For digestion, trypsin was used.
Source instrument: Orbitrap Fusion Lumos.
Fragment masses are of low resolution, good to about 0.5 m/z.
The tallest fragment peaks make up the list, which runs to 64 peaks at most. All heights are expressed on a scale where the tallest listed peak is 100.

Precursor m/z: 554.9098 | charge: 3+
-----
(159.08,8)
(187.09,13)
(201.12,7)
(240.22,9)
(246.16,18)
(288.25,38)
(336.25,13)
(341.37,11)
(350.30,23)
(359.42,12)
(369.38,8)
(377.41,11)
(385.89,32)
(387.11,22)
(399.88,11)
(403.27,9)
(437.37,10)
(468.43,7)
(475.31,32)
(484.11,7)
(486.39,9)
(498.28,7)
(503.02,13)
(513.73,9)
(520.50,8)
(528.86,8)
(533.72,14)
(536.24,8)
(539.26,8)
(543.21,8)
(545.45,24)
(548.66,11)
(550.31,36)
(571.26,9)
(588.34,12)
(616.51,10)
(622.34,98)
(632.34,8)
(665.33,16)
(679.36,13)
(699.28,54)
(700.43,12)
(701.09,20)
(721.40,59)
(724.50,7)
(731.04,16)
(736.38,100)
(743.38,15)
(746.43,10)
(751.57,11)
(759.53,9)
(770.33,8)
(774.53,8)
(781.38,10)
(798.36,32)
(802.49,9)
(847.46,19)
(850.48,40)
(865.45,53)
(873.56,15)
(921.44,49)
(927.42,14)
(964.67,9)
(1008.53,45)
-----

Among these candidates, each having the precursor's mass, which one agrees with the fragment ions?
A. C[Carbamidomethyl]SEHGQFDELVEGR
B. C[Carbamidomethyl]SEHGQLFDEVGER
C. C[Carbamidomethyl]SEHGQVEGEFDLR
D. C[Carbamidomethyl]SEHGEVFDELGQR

It is C, C[Carbamidomethyl]SEHGQVEGEFDLR. Per candidate, the matched b and y ions number 8 for A, 7 for B, 16 for C and 8 for D.

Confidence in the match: almost certain, 99%
Assignments:
736.38 y6
699.28 b6
865.45 y7
288.25 y2
550.31 y4
798.36 b7
350.30 b6^2+
847.46 y7-H2O
927.42 b8
679.36 y5
700.43 b6 M+1
399.88 b7^2+
571.26 b5
403.27 y3
543.21 a5